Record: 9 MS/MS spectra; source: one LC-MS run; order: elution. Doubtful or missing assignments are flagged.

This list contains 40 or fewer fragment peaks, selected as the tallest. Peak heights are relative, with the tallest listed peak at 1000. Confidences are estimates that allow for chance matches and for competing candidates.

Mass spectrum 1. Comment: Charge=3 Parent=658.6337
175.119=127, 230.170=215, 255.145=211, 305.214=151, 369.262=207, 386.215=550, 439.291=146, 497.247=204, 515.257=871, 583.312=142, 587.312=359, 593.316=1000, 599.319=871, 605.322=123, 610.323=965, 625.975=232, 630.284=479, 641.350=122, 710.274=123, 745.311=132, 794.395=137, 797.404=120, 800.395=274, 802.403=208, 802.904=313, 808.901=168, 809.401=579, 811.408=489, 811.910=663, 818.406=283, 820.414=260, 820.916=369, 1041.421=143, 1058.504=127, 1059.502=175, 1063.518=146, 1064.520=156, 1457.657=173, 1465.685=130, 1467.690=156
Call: (tmtpro)-K(tmtpro)AS(ph)SS(ph)DDEGGPR
Match probability: 65%
Also possible: (tmtpro)-K(tmtpro)AS(ph)S(ph)SDDEGGPR (30%)
Identified fragments (first sequence): y5+ at 515.257, y4+ at 386.215, y6+ at 630.284, p-H3PO4+++ at 625.975, y2-NH3+ at 255.145, b1++ at 369.262, y5-H2O+ at 497.247, intact tag at 305.214, b3-H3PO4++ at 439.291, y7+ at 745.311, y1+ at 175.119

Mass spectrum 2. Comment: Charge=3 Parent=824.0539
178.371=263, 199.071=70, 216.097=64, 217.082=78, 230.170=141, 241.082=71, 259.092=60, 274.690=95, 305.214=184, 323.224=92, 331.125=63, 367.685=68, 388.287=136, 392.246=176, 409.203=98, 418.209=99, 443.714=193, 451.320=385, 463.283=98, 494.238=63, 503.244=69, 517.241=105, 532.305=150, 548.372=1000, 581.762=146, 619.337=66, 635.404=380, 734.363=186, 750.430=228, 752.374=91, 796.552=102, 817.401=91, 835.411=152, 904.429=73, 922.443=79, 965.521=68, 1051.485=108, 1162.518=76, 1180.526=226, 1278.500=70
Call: (tmtpro)-SAS(ph)SDTSEELNSQDSPK(tmtpro)
Match probability: 65%
Also possible: (tmtpro)-SASS(ph)DTSEELNSQDSPK(tmtpro) (20%); (tmtpro)-SASSDT(ph)SEELNSQDSPK(tmtpro) (10%)
Identified fragments (first sequence): y2+ at 548.372, y1+ at 451.320, y3+ at 635.404, y4+ at 750.430, b9-H3PO4+ at 1180.526, b5-H3PO4+ at 734.363, intact tag at 305.214, b1+ at 392.246, b6-H3PO4+ at 835.411, b3-H3PO4+ at 532.305, b8-H3PO4+ at 1051.485, b2+ at 463.283, y2++ at 274.690, b7-H3PO4+ at 922.443, int. DT at 217.082, int. EE-H2O at 241.082, int. DT-H2O at 199.071, b9+ at 1278.500, y6+ at 965.521, b4-H3PO4+ at 619.337, int. SQ at 216.097, int. SQD at 331.125, int. EE at 259.092

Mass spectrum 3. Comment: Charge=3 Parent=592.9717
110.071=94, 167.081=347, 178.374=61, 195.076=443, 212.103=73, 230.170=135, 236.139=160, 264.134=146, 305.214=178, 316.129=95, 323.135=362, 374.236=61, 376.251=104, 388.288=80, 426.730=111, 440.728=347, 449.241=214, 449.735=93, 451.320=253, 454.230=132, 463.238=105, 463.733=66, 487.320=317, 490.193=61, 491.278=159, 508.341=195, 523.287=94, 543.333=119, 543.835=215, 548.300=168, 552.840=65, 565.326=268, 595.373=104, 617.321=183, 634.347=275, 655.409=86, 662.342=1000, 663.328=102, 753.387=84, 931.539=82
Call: (tmtpro)-S(ph)LPAEEGNSGK(tmtpro)
Match probability: 90%
Modified residues: a TMTpro tag on the N-terminus, phosphorylation on S1 and a TMTpro tag on K11; Mass error: -1.1 ppm; Bonds covered: 4 of 10
Identified fragments: b2-H3PO4+ at 487.320, y1+ at 451.320, y2+ at 508.341, intact tag at 305.214, y3+ at 595.373, b4-H3PO4+ at 655.409, b4+ at 753.387

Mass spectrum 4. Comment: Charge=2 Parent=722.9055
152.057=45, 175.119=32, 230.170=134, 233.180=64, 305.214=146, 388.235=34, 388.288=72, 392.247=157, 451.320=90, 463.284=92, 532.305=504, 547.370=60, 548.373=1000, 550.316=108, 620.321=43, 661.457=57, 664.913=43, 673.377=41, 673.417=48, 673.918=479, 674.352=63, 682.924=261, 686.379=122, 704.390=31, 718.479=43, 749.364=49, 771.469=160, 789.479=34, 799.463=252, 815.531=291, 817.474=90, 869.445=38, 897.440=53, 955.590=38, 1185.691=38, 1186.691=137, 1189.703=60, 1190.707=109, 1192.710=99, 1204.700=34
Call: (tmtpro)-SAS(ph)PGLPK(tmtpro)
Match probability: 99%
Modified residues: a TMTpro tag on the N-terminus, phosphorylation on S3 and a TMTpro tag on K8; Mass error: -1.3 ppm; Bonds covered: 7 of 7
Identified fragments: y2+ at 548.373, b3-H3PO4+ at 532.305, p-H3PO4++ at 673.918, y5+ at 815.531, b6-H3PO4+ at 799.463, b1+ at 392.247, intact tag at 305.214, b5-H3PO4+ at 686.379, b2+ at 463.284, y1+ at 451.320, y3+ at 661.457, b6+ at 897.440, y4+ at 718.479, a6+ at 869.445, y7-H3PO4+ at 955.590

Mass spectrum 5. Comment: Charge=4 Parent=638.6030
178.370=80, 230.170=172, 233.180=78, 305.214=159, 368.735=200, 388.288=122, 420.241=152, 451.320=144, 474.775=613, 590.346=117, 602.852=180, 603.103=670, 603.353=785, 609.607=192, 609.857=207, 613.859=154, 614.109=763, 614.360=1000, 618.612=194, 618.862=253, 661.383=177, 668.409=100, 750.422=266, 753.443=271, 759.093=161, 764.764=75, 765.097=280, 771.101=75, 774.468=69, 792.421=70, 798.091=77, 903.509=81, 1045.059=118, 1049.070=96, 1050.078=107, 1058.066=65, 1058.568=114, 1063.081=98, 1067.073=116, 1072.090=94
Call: (tmtpro)-DGLALEK(tmtpro)TS(ph)PDREK(tmtpro)
Match probability: 90%
Also possible: (tmtpro)-DGLALEK(tmtpro)T(ph)SPDREK(tmtpro) (10%)
Modified residues: a TMTpro tag on the N-terminus, a TMTpro tag on K7, phosphorylation on S9 and a TMTpro tag on K14; Mass error: -1.8 ppm; Bonds covered: 9 of 13
Identified fragments (first sequence): p-H3PO4++++ isotope at 614.360, p-H3PO4++++ at 614.109, y5++ at 474.775, b9-H3PO4++ at 753.443, y3++ at 368.735, b4+ at 661.383, intact tag at 305.214, b1+ at 420.241, y1+ at 451.320, b3+ at 590.346, y13-NH3++ isotope at 1058.568, b7++ at 668.409, b6+ at 903.509, b5+ at 774.468, y13-NH3++ at 1058.066

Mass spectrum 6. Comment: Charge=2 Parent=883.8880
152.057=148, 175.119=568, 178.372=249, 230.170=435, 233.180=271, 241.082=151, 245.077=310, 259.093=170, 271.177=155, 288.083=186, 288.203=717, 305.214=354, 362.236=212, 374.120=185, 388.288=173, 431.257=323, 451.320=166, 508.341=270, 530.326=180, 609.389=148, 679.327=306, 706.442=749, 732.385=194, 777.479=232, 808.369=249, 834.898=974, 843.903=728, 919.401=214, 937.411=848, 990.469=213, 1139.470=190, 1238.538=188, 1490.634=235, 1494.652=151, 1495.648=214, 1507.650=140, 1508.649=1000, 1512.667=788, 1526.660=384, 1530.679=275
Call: (tmtpro)-GS(ph)VSDEEMMELR
Match probability: 99%
Modified residues: a TMTpro tag on the N-terminus and phosphorylation on S2; Mass error: +1.5 ppm; Bonds covered: 8 of 11
Identified fragments: p-H3PO4++ at 834.898, y7+ at 937.411, y2+ at 288.203, y1+ at 175.119, intact tag at 305.214, b2-H3PO4+ at 431.257, int. DE at 245.077, y5+ at 679.327, y6+ at 808.369, y7-H2O+ at 919.401, b7-H3PO4+ at 990.469, b1+ at 362.236, b5-H3PO4+ at 732.385, y9+ at 1139.470, y10+ at 1238.538, int. DEE at 374.120, b3-H3PO4+ at 530.326, int. EE at 259.093, y2-NH3+ at 271.177, int. EE-H2O at 241.082

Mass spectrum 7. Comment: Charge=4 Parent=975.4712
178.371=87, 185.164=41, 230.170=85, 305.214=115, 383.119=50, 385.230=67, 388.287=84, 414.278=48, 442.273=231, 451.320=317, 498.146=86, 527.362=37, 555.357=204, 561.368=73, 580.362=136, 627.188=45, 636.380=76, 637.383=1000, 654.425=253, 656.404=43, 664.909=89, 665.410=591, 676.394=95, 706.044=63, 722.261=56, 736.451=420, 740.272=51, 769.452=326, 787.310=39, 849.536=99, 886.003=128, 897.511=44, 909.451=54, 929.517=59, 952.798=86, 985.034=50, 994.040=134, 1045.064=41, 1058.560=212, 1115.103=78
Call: (tmtpro)-HIVNGAK(tmtpro)PNTESEEIS(ph)S(ph)EDDELVGEK(tmtpro)
Match probability: 20%
Also possible: (tmtpro)-HIVNGAK(tmtpro)PNTES(ph)EEIS(ph)SEDDELVGEK(tmtpro) (20%); (tmtpro)-HIVNGAK(tmtpro)PNTES(ph)EEISS(ph)EDDELVGEK(tmtpro) (15%); (tmtpro)-HIVNGAK(tmtpro)PNT(ph)ES(ph)EEISSEDDELVGEK(tmtpro) (10%)
Identified fragments (first sequence): y3+ at 637.383, y4+ at 736.451, y1+ at 451.320, b3+ at 654.425, b1+ at 442.273, b2+ at 555.357, y2+ at 580.362, intact tag at 305.214, y5+ at 849.536, int. GAK(tmtpro) at 561.368, b13-NH3++ at 985.034, a1+ at 414.278, b7-NH3++ at 656.404, a2+ at 527.362

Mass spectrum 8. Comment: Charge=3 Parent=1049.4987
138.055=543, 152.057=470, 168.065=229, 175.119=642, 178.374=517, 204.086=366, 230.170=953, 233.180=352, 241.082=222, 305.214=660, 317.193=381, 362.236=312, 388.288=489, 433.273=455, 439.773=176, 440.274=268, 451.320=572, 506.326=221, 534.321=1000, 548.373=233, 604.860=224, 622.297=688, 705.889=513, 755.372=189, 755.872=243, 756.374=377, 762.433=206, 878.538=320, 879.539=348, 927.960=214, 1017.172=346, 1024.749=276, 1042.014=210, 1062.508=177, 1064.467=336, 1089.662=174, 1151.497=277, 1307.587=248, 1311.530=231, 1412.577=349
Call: (tmtpro)-SLSK(tmtpro)S(ph)DSDLLTC(cam)SPTEDATMGSR
Match probability: 30%
Also possible: (tmtpro)-S(ph)LSK(tmtpro)SDSDLLTC(cam)SPTEDATMGSR (30%); (tmtpro)-SLS(ph)K(tmtpro)SDSDLLTC(cam)SPTEDATMGSR (30%)
Identified fragments (first sequence): y6+ at 622.297, intact tag at 305.214, y1+ at 175.119, b8-H3PO4++ at 705.889, y13+ at 1412.577, y10+ at 1064.467, y11+ at 1151.497, y12+ at 1311.530, b6-H3PO4++ at 604.860, b13++ at 1042.014, b9-H3PO4++ at 762.433

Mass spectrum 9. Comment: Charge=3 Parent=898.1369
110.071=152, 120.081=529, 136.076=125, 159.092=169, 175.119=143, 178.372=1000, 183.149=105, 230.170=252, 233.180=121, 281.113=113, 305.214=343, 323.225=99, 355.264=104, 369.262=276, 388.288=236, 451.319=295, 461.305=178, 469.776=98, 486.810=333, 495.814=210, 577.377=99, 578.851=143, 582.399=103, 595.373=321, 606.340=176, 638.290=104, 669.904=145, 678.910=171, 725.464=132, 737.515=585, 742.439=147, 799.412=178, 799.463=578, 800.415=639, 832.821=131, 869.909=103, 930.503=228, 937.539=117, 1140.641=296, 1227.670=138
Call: (tmtpro)-K(tmtpro)PSS(ph)PSLS(ph)PLMGFGSK(tmtpro)
Match probability: 60%
Also possible: (tmtpro)-K(tmtpro)PSS(ph)PS(ph)LSPLMGFGSK(tmtpro) (35%)
Identified fragments (first sequence): b1+ at 737.515, y5+ at 799.463, imm(F) at 120.081, intact tag at 305.214, y3+ at 595.373, y8+ at 1140.641, y1+ at 451.319, b1++ at 369.262, y6+ at 930.503, b4-H3PO4++ at 495.814, b3++ at 461.305, y4+ at 742.439

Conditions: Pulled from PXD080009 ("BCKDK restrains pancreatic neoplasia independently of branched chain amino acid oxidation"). Sample species: Mus musculus. Mouse pancreas tissue from a KRAS G12D PanIN model was analysed to study the role of BCKDK and BCKDH complex loss in pancreatic neoplasia. Phosphopeptides were enriched and quantified with TMT 16-plex labelling. Conditions of this sample: material: pancreas tissue; extract: phosphopeptide enrichment (Fe-NTA). Digested with trypsin. Which instrument and fragmentation? Orbitrap Fusion Lumos and HCD.